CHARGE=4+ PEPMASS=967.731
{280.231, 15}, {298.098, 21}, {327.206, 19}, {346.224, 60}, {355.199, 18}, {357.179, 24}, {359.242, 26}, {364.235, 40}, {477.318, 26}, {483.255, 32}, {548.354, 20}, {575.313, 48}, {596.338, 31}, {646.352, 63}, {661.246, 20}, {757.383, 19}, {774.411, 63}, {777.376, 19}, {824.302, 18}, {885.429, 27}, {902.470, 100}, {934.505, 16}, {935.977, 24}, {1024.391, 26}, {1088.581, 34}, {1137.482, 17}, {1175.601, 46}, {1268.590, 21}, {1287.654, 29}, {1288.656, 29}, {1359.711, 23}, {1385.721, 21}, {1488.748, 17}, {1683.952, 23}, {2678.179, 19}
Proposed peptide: YSPGSLQILDQLQLPEHC(cam)HYEALSSVQQASEAIR, good
Mods: carbamidomethylation on C18
Chemical formula: C168H263N47O56S
Monoisotopic mass: 3866.8898 Da
Cleavages seen: 9 of 33
Fragment annotation: y(3) 359.242, y(5) 575.313, y(6) 646.352, y(7) 774.411, y(8) 902.470, y(10) 1088.581, y(11) 1175.601, y(13) 1359.711, y(14) 1488.748, y(7)-NH3 757.383, y(8)-NH3 885.429, y(22)-NH3²⁺ 1268.590, int HC(cam) 298.098, int PGSL 355.199, int LDQ 357.179, int PGSLQ 483.255, int PGSLQI 596.338

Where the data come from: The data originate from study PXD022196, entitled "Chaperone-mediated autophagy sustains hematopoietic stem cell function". Organism: Mus musculus. Conditions of this sample: material: LSK cells (Lin- Sca-1+ c-Kit+ hematopoietic stem and progenitor cells); method: GeLC-MS/MS, Q Exactive HF, positive ion mode; fraction: gel band 04. Cleaved with trypsin.